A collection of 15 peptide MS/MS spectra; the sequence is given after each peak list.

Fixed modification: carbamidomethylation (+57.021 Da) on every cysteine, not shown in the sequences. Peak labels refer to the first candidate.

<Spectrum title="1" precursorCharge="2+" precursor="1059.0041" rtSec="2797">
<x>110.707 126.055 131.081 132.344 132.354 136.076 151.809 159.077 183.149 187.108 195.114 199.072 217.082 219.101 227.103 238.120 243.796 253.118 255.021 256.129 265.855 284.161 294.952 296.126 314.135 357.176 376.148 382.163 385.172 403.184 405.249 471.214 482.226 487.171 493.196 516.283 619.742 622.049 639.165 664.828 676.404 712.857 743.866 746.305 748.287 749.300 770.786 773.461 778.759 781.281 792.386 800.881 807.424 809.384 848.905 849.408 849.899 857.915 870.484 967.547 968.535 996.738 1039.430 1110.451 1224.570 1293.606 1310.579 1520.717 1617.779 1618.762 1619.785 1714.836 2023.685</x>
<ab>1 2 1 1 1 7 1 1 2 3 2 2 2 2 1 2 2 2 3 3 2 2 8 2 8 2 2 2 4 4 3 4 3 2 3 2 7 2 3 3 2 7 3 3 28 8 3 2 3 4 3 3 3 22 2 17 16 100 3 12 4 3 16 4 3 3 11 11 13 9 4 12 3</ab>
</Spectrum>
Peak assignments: y8 at 748.29 | y11 at 1039.43 | y12 at 1110.45 | y14 at 1310.58 | y16 at 1520.72 | y17 at 1617.78 | y17++ at 809.38 | y18 at 1714.84 | y18++ at 857.92 | b2 at 187.11 | b4 at 403.18 | b8 at 807.42 | y17-NH3++ at 800.88 | y18-H2O++ at 848.91 | y18-NH3++ at 849.41 | b3-H2O at 256.13 | b4-H2O at 385.17 | b5-H2O at 482.23 | internal AS-CO at 131.08 | internal AS at 159.08 | internal PP at 195.11 | internal SE-H2O at 199.07 | internal SE at 217.08 | internal EP at 227.10 | internal SEP-H2O at 296.13 | internal SEP at 314.14 | internal PPPL at 405.25
ID: VSSEPPPLSLAGPHPGMGDASN [90%]
Observed mass: 2115.994 Da

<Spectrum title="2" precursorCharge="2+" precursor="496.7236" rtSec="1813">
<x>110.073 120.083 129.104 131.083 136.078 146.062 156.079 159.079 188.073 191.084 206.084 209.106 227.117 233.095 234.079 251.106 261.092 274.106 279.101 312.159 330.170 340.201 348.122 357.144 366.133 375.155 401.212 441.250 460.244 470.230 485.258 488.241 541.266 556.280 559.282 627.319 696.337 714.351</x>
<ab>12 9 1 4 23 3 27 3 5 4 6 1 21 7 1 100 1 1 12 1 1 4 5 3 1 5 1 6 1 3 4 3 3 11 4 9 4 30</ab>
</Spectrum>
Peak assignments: y1 at 156.08 | y2 at 227.12 | y3 at 340.20 | y4 at 441.25 | y5 at 556.28 | y6 at 627.32 | y7 at 714.35 | b2 at 279.10 | b3 at 366.13 | y2-H2O at 209.11 | y7-H2O at 696.34 | b2-H2O at 261.09 | b3-H2O at 348.12 | a2 at 251.11 | internal SA-CO at 131.08 | internal SA at 159.08 | internal SAD at 274.11 | internal DTL-H2O at 312.16 | internal DTL at 330.17 | internal SADT at 375.16 | immonium H at 110.07 | immonium Y at 136.08
ID: DYSADTLAH [99%]
Observed mass: 991.433 Da

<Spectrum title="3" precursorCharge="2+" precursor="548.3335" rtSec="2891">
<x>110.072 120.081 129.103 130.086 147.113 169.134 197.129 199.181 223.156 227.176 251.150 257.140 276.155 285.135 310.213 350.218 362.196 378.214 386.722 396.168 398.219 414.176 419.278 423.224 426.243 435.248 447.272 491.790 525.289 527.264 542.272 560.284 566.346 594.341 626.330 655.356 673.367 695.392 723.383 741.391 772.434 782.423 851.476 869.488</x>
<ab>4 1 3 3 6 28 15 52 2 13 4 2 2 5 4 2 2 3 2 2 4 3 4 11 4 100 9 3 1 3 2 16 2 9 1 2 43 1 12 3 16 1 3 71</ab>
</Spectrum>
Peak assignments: y1 at 147.11 | y2 at 276.16 | y3 at 423.22 | y4 at 560.28 | y5 at 673.37 | y6 at 772.43 | y6++ at 386.72 | y7 at 869.49 | y7++ at 435.25 | y8++ at 491.79 | b2 at 227.18 | y1-H2O at 129.10 | y1-NH3 at 130.09 | y4-H2O at 542.27 | y5-H2O at 655.36 | y7-H2O at 851.48 | y7-H2O++ at 426.24 | a2 at 199.18 | internal PV-CO at 169.13 | internal PV at 197.13 | internal LH-CO at 223.16 | internal LH at 251.15 | internal HF-CO at 257.14 | internal HF at 285.14 | internal LPV at 310.21 | internal VLH at 350.22 | internal HFE-H2O at 396.17 | internal LHF at 398.22 | internal HFE at 414.18 | internal PVLH at 447.27 | internal LHFE at 527.26 | internal PVLHF at 594.34 | internal PVLHFE at 723.38 | immonium H at 110.07 | immonium F at 120.08
ID: LLPVLHFEK [99%]
Observed mass: 1094.652 Da

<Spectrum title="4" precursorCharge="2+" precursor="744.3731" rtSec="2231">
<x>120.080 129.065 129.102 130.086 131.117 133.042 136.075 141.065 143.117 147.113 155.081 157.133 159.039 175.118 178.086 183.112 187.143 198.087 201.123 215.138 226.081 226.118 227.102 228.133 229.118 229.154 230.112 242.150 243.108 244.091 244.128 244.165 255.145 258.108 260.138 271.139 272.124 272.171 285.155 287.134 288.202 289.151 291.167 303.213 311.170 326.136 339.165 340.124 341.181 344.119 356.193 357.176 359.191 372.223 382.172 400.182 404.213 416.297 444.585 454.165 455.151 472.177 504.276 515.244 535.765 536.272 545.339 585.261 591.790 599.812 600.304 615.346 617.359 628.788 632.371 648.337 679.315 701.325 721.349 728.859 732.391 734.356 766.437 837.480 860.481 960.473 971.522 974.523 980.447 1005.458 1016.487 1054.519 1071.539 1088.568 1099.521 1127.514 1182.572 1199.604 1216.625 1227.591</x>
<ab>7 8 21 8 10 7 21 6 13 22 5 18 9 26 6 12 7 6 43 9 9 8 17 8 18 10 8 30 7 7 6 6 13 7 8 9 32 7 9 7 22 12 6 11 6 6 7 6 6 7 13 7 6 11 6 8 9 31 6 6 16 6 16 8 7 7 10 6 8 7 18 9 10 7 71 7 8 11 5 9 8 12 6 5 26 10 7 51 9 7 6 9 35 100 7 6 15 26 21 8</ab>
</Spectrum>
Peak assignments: y1 at 147.11 | y2 at 303.21 | y3 at 416.30 | y4 at 545.34 | y5 at 632.37 | y7 at 860.48 | y8 at 974.52 | y9 at 1088.57 | y10 at 1216.63 | b1 at 159.04 | b2 at 272.12 | b3 at 400.18 | y1-H2O at 129.10 | y1-NH3 at 130.09 | y5-NH3 at 615.35 | y9-NH3 at 1071.54 | y9-NH3++ at 536.27 | y10-NH3 at 1199.60 | y10-H2O++ at 599.81 | y10-NH3++ at 600.30 | b3-H2O at 382.17 | a2 at 244.13 | internal NND at 344.12 | internal LQN at 356.19 | internal QNND at 472.18
ID: (carb)-DLQNNDISELRK [99%]
Observed mass: 1486.732 Da

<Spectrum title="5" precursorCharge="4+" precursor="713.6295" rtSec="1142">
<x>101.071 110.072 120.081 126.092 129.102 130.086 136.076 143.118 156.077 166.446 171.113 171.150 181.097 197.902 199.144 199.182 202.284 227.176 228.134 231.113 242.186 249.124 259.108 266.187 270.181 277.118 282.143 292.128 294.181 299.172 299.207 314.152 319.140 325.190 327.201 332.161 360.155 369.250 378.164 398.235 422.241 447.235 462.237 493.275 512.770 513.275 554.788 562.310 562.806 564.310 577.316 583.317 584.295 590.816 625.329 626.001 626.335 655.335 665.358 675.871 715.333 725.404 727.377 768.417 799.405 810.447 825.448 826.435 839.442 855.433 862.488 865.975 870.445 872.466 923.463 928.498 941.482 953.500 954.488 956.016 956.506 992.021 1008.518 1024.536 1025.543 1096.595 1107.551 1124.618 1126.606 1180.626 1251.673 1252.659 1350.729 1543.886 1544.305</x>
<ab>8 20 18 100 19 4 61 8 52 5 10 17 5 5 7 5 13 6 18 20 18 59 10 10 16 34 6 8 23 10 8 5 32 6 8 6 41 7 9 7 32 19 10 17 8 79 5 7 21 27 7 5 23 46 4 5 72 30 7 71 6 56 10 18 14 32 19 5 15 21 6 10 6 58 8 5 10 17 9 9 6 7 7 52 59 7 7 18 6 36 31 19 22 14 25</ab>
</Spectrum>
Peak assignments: y1 at 156.08 | y2 at 319.14 | y3 at 447.24 | y4 at 584.30 | y5 at 655.34 | y6 at 768.42 | y7 at 839.44 | y8 at 953.50 | y9 at 1024.54 | y9++ at 512.77 | y10++ at 562.31 | y11 at 1180.63 | y11++ at 590.82 | y12 at 1251.67 | y12++ at 626.34 | y13 at 1350.73 | y13++ at 675.87 | y14++ at 725.40 | y15++ at 810.45 | y16+++ at 583.32 | y17++ at 956.02 | y23+++ at 825.45 | b2 at 277.12 | b3 at 378.16 | b7 at 799.41 | b8 at 870.45 | b9 at 941.48 | y16-NH3++ at 865.98 | b2-H2O at 259.11 | b3-H2O at 360.16 | b9-H2O at 923.46 | a2 at 249.12 | internal VA at 171.11 | internal VV-CO at 171.15 | internal VV at 199.14 | internal VQ at 228.13 | internal K(ac)V-CO at 242.19 | internal K(ac)V at 270.18 | internal YQ at 292.13 | internal PPV at 294.18 | internal QK(ac) at 299.17 | internal PVQ at 325.19 | internal VVAG at 327.20 | internal K(ac)VV at 369.25 | internal PPVQ at 422.24 | internal YQK(ac) at 462.24 | internal PPVQA at 493.28 | immonium Q at 101.07 | immonium H at 110.07 | immonium F at 120.08 | immonium K(ac)-NH3 at 126.09 | immonium Y at 136.08 | immonium K(ac) at 143.12 | y9 13C at 1025.54
ID: EFTPPVQAAYQK(ac)VVAGVANALAHKYH [99%]
Observed mass: 2850.489 Da

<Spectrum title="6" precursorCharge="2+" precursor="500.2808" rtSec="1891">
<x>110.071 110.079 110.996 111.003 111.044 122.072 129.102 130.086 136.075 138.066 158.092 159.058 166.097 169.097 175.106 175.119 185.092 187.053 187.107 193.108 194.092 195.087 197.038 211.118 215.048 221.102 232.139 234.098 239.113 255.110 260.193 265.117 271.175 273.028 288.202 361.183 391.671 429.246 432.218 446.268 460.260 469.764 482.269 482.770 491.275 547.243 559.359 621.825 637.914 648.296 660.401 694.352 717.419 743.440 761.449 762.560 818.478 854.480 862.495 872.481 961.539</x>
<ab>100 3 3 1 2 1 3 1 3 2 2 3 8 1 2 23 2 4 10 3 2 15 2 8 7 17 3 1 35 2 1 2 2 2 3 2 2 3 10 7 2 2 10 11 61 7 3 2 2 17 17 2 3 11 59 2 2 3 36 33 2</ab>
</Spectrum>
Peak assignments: y1 at 175.12 | y2 at 288.20 | y4 at 446.27 | y5 at 559.36 | y6 at 660.40 | y7 at 761.45 | y8 at 862.50 | b2 at 239.11 | y1-NH3 at 158.09 | y2-NH3 at 271.18 | y4-NH3 at 429.25 | y7-H2O at 743.44 | b2-H2O at 221.10 | b7-H2O at 694.35 | a2 at 211.12 | precursor-H2O++ at 491.28 | immonium H at 110.07
ID: HTTTLGTLR [99%]
Observed mass: 998.547 Da

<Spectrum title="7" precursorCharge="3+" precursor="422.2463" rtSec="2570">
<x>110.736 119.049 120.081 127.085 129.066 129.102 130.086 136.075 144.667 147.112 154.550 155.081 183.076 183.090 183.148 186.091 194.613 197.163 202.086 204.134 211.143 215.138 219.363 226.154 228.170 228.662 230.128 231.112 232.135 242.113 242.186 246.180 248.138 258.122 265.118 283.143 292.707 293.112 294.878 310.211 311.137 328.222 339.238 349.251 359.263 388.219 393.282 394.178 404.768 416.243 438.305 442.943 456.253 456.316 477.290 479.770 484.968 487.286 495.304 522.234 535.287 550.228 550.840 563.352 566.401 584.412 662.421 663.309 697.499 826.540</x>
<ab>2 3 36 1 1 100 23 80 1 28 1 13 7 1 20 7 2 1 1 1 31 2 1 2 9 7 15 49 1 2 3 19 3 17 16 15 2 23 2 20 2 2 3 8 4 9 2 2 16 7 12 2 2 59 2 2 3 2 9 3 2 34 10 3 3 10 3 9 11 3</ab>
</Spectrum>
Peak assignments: y1 at 147.11 | y2 at 246.18 | y3 at 359.26 | y4 at 456.32 | y4++ at 228.66 | y5 at 584.41 | y5++ at 292.71 | y6 at 697.50 | y6++ at 349.25 | y7 at 826.54 | y8++ at 495.30 | y1-H2O at 129.10 | y1-NH3 at 130.09 | y2-H2O at 228.17 | y4-H2O at 438.31 | y7-H2O++ at 404.77 | b2-H2O at 258.12 | b4-H2O at 550.23 | b5-H2O at 663.31 | a2 at 248.14 | precursor-H2O+++ at 416.24 | internal PL-CO at 183.15 | internal PL at 211.14 | internal KP at 226.15 | internal IK at 242.19 | internal YE-CO at 265.12 | internal FY-CO at 283.14 | internal YE at 293.11 | internal PLV at 310.21 | internal FY at 311.14 | internal IKP at 339.24 | immonium F at 120.08 | immonium Y at 136.08
ID: QFYEIKPLVK [99%]
Observed mass: 1263.717 Da

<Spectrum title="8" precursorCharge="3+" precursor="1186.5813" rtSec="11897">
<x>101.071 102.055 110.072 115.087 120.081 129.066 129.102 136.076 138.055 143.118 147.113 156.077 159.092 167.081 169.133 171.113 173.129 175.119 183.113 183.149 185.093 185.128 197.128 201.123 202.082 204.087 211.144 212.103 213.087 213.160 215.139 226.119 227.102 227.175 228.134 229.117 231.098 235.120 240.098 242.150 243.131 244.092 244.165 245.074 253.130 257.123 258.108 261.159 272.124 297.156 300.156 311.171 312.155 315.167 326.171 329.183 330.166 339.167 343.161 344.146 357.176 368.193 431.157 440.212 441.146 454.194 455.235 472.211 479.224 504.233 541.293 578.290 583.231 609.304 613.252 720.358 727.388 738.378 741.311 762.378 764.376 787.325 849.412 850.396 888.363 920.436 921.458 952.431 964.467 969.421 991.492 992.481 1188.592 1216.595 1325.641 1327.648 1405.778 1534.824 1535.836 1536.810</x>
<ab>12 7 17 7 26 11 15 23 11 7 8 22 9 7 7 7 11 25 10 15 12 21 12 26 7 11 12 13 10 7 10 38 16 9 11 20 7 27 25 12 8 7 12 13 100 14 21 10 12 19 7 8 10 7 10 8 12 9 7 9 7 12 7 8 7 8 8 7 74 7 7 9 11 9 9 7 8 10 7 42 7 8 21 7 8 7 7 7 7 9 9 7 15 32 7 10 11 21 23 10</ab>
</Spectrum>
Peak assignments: y1 at 156.08 | y2 at 253.13 | y4 at 479.22 | y5 at 578.29 | y7 at 762.38 | y8 at 849.41 | y10 at 991.49 | y12 at 1216.60 | b2 at 258.11 | b3 at 357.18 | b6 at 787.33 | y2-H2O at 235.12 | b2-H2O at 240.10 | b3-H2O at 339.17 | b4-H2O at 454.19 | b5-H2O at 583.23 | a1 at 102.06 | a3 at 329.18 | internal SPS at 272.12 | internal PQA at 297.16 | internal TVE-H2O at 312.16 | internal NSL at 315.17 | internal VPE at 326.17 | internal TVE at 330.17 | internal QVD at 343.16 | internal VDE at 344.15 | internal PQAA at 368.19 | internal DEW at 431.16 | immonium Q at 101.07 | immonium H at 110.07 | immonium W at 159.09
ID: EQVDEWTVETVEVVNSLQQQPQAASPSVPEPH [90%]
Observed mass: 3556.722 Da

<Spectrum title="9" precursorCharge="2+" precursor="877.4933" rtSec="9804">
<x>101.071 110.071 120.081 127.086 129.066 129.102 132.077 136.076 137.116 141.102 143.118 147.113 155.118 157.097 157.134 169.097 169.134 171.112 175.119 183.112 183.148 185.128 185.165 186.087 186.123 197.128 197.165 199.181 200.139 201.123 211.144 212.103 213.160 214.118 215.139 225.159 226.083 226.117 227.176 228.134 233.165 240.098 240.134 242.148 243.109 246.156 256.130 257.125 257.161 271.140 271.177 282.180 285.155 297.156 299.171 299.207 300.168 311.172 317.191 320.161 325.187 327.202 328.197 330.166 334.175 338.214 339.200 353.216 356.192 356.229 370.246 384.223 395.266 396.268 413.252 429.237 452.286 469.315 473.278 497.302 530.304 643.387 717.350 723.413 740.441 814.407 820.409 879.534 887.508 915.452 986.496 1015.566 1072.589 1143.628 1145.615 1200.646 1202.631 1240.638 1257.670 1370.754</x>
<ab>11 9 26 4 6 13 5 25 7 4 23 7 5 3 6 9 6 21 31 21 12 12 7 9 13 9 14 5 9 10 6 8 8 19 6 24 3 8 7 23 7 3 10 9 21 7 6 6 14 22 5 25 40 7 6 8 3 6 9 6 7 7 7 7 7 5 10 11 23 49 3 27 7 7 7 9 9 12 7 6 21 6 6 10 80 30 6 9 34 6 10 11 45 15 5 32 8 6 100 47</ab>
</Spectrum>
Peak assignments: y1 at 175.12 | y2 at 246.16 | y3 at 317.19 | y5 at 473.28 | y6 at 530.30 | y7 at 643.39 | y8 at 740.44 | y9 at 887.51 | y10 at 1015.57 | y11 at 1072.59 | y12 at 1143.63 | y13 at 1200.65 | y14 at 1257.67 | y15 at 1370.75 | b2 at 171.11 | b3 at 228.13 | b4 at 285.16 | b5 at 384.22 | b6 at 497.30 | y3-NH3 at 300.17 | y8-NH3 at 723.41 | y14-NH3 at 1240.64 | a2 at 143.12 | a3 at 200.14 | a4 at 257.16 | a5 at 356.23 | a6 at 469.32 | internal GA at 129.07 | internal GV-CO at 129.10 | internal GV at 157.10 | internal PL-CO at 183.15 | internal VL-CO at 185.17 | internal GQ at 186.09 | internal PL at 211.14 | internal VL at 213.16 | internal GGV at 214.12 | internal VAA at 242.15 | internal GGAG at 243.11 | internal AGQ at 257.13 | internal LGGA at 299.17 | internal PLGG at 325.19 | internal LGGV at 327.20 | immonium Q at 101.07 | immonium F at 120.08
ID: GLGGVLGGAGQFPLGGVAAR [99%]
Observed mass: 1752.972 Da

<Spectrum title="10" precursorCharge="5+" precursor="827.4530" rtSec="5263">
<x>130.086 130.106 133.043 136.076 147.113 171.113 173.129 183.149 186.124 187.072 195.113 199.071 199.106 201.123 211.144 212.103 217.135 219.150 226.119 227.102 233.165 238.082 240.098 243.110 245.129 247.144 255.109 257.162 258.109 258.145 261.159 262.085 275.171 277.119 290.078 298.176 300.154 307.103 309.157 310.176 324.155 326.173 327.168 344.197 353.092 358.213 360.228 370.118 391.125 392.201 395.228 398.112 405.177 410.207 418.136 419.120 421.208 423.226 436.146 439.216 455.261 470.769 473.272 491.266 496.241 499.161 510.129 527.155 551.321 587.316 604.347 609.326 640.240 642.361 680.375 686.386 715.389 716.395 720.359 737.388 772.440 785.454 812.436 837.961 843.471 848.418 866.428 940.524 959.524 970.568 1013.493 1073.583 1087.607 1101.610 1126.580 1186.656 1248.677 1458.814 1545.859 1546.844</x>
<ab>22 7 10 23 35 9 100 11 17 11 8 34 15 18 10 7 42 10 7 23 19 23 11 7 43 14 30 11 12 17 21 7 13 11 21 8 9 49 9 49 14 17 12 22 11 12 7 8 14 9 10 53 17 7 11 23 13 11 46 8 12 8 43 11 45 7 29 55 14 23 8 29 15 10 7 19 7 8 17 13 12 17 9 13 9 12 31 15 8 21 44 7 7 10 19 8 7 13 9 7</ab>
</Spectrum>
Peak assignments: y1 at 147.11 | y2 at 275.17 | y4 at 473.27 | y5 at 587.32 | y6 at 686.39 | y7 at 785.45 | y9 at 970.57 | y10 at 1101.61 | y11 at 1248.68 | y13 at 1458.81 | y14 at 1545.86 | b2 at 201.12 | b3 at 298.18 | b4 at 395.23 | y1-NH3 at 130.09 | y2-H2O at 257.16 | y2-NH3 at 258.15 | y3-H2O at 358.21 | y4-H2O at 455.26 | a2 at 173.13 | internal PTQ-H2O at 309.16 | internal PPE at 324.16 | internal PEV at 326.17 | internal PTQ at 327.17 | internal PFV at 344.20 | internal VFL at 360.23 | internal FLM at 392.20 | internal PPEV at 423.23 | internal PFVF at 491.27 | internal PPEVK at 551.32 | internal PFVFL at 604.35
ID: SIPPEVKFNKPFVFLMIEQNTKSPLFMGKVVNPTQK [90%]
Observed mass: 4132.229 Da

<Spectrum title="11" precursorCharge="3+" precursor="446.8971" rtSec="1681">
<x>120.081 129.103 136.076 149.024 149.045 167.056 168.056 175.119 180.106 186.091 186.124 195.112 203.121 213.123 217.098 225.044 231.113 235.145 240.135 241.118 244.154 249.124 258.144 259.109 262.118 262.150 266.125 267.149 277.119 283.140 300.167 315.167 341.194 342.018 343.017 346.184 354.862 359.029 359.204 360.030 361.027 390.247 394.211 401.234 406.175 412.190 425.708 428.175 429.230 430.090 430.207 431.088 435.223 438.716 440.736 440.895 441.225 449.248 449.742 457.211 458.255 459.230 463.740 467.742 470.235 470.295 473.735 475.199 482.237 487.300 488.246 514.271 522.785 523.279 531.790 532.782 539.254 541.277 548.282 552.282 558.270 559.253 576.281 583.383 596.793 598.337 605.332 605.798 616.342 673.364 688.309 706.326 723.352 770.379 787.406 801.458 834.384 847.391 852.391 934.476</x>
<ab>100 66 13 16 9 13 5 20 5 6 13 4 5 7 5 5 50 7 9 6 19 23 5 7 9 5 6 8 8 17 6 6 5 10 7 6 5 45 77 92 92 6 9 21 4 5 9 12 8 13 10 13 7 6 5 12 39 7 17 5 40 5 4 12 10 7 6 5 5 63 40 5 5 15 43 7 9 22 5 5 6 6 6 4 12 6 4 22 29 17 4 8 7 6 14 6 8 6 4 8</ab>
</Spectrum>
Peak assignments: y1 at 175.12 | y2 at 262.15 | y3 at 359.20 | y3++ at 180.11 | y4 at 488.25 | y5 at 616.34 | y6 at 673.36 | y7 at 787.41 | y7++ at 394.21 | y8 at 934.48 | y8++ at 467.74 | y9++ at 541.28 | y10++ at 605.80 | b2 at 258.14 | b4 at 552.28 | b6 at 723.35 | y3-H2O at 341.19 | y4-H2O at 470.24 | y5-H2O at 598.34 | y7-NH3 at 770.38 | y8-NH3++ at 459.23 | y10-H2O++ at 596.79 | b2-H2O at 240.14 | b2-NH3 at 241.12 | b6-NH3 at 706.33 | b8-NH3++ at 482.24 | precursor-H2O+++ at 440.90 | precursor-NH3+++ at 441.23 | internal NGK at 300.17 | internal GKE at 315.17 | immonium F at 120.08
ID: KEFFNGKEPSR [99%]
Observed mass: 1337.669 Da

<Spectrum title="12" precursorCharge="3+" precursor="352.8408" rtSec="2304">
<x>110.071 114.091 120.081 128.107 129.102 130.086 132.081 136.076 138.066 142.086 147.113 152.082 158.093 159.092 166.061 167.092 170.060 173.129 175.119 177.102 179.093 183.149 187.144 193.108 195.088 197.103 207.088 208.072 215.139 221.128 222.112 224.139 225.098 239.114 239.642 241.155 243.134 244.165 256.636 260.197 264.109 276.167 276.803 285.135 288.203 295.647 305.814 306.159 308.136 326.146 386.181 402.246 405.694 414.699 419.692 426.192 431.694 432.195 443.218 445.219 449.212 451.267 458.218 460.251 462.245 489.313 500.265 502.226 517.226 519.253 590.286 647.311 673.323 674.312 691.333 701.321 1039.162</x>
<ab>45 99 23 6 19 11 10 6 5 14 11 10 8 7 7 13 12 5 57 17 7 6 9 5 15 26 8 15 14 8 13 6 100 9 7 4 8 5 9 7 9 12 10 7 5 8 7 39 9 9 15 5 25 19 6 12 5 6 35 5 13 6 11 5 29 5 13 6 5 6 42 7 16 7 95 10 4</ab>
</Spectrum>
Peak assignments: y1 at 175.12 | y2 at 306.16 | y3 at 443.22 | y3++ at 222.11 | y4 at 590.29 | y4++ at 295.65 | y5 at 691.33 | y6++ at 414.70 | y6+++ at 276.80 | y7++ at 458.22 | y7+++ at 305.81 | b1 at 142.09 | y1-NH3 at 158.09 | y3-NH3 at 426.19 | y5-H2O at 673.32 | y5-NH3 at 674.31 | y6-H2O++ at 405.69 | b4-H2O at 449.21 | a1 at 114.09 | internal SH-CO at 197.10 | internal SH-H2O at 207.09 | internal SH at 225.10 | internal HT at 239.11 | internal FH at 285.14 | internal SHT-H2O at 308.14 | internal SHT at 326.15 | internal HTF at 386.18 | immonium H at 110.07 | immonium F at 120.08
ID: (ac)-VSHTFHMR [99%]
Observed mass: 1055.501 Da

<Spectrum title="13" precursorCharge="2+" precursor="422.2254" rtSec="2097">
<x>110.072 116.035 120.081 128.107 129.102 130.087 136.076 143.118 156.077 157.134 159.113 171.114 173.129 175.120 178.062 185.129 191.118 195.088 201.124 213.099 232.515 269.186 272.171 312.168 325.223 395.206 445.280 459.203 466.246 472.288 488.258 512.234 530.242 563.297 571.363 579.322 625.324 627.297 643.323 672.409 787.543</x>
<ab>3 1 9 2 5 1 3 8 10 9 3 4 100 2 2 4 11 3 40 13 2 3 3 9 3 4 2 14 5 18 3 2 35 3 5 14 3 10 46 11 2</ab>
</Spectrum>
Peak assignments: y1 at 156.08 | y2 at 213.10 | y3 at 312.17 | y4 at 459.20 | y5 at 530.24 | y6 at 643.32 | b2 at 201.12 | y2-H2O at 195.09 | y4-CH4SO at 395.21 | a2 at 173.13 | internal LA-CO at 157.13 | internal LA at 185.13 | immonium H at 110.07
ID: SLLAM(ox)VGH [99%]
Observed mass: 842.436 Da

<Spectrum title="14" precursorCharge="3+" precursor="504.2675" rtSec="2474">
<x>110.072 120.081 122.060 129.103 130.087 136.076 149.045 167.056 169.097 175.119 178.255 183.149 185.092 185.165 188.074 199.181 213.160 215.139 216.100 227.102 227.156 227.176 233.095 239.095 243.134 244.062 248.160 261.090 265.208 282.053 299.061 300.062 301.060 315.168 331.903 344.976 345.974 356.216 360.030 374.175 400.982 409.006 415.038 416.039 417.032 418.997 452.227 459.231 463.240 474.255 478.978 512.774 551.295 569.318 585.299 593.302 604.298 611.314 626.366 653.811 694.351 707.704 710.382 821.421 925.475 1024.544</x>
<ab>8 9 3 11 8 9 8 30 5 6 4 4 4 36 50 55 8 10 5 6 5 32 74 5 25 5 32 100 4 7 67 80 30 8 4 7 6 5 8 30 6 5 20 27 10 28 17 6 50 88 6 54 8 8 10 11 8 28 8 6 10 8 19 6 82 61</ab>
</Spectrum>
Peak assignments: y2 at 248.16 | y4 at 474.26 | y5 at 611.31 | y6 at 710.38 | y8 at 925.48 | y8++ at 463.24 | y9 at 1024.54 | y9++ at 512.77 | y10++ at 569.32 | b2 at 261.09 | b3 at 374.18 | y1-H2O at 129.10 | y1-NH3 at 130.09 | y5-H2O at 593.30 | y7-NH3 at 821.42 | a2 at 233.10 | internal IV-CO at 185.17 | internal LI-CO at 199.18 | internal IV at 213.16 | internal EL-CO at 215.14 | internal SQ at 216.10 | internal PE at 227.10 | internal LI at 227.18 | internal EL at 243.13 | internal VSQ at 315.17 | internal ELI at 356.22 | internal SQVH at 452.23 | immonium H at 110.07
ID: MELIVSQVHPETK [99%]
Observed mass: 1509.781 Da

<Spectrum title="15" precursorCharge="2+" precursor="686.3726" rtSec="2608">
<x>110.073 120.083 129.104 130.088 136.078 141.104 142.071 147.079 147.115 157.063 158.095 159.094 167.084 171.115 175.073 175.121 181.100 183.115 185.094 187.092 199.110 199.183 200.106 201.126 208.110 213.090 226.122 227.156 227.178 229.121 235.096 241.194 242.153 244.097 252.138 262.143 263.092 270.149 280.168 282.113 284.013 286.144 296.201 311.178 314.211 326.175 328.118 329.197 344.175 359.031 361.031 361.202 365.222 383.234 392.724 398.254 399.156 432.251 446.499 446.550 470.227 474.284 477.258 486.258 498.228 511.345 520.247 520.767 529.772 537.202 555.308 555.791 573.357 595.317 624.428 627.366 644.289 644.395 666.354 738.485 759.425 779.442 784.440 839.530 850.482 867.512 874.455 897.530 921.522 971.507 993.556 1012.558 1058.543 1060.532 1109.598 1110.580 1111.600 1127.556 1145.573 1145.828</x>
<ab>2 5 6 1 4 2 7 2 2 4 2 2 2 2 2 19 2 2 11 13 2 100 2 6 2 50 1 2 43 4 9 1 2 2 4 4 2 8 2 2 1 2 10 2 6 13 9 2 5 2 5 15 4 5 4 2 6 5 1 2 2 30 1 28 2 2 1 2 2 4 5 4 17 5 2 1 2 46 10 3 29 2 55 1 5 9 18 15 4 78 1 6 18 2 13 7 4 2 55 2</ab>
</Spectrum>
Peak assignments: y1 at 175.12 | y2 at 361.20 | y3 at 474.28 | y4 at 573.36 | y5 at 644.40 | y6 at 759.43 | y7 at 874.46 | y8 at 971.51 | y8++ at 486.26 | y9 at 1058.54 | y9++ at 529.77 | y10 at 1145.57 | b2 at 227.18 | b3 at 314.21 | y1-NH3 at 158.10 | y2-NH3 at 344.18 | y5-NH3 at 627.37 | y9-H2O++ at 520.77 | y10-H2O at 1127.56 | b3-H2O at 296.20 | b4-H2O at 383.23 | b6-H2O at 595.32 | a2 at 199.18 | internal SS-CO at 147.08 | internal SS-H2O at 157.06 | internal SP-H2O at 167.08 | internal AV at 171.12 | internal SS at 175.07 | internal LS-H2O at 183.12 | internal SP at 185.09 | internal LS at 201.13 | internal PD at 213.09 | internal DAV at 286.14 | internal PDD at 328.12 | internal PDDA at 399.16 | internal PDDAV at 498.23 | immonium W at 159.09
ID: LLSSPDDAVIWR [99%]
Observed mass: 1370.731 Da

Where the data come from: The specimen is from Homo sapiens. MS2 fragmentation method: HCD.